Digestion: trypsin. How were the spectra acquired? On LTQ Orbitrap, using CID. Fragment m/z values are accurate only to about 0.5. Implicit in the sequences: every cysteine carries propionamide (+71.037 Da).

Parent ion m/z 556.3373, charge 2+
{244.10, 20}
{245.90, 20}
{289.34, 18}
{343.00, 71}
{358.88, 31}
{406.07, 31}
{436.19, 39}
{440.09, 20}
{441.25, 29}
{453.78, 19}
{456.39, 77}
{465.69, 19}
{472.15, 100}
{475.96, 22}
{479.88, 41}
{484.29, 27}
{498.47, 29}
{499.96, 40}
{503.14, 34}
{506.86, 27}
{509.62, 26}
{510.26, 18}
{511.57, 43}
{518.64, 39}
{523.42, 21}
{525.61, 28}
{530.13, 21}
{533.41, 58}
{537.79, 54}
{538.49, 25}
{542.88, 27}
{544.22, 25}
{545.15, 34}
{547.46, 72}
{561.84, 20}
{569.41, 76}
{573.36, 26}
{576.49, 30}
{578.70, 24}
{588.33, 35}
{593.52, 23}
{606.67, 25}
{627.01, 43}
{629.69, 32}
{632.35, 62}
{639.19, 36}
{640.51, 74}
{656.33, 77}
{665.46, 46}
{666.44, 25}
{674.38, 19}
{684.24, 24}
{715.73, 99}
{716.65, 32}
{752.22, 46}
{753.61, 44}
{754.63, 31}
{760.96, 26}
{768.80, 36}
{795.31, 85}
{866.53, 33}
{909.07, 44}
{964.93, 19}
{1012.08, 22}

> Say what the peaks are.
472.15 b4
656.33 b6
456.39 y4
569.41 y5
640.51 y6
547.46 p-H2O²⁺
343.00 y3
753.61 y7
866.53 y8 or b8
245.90 b2 or y2

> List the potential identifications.
MNIIAIIPAR
Posterior probability: 99%
Lower-ranked matches: none found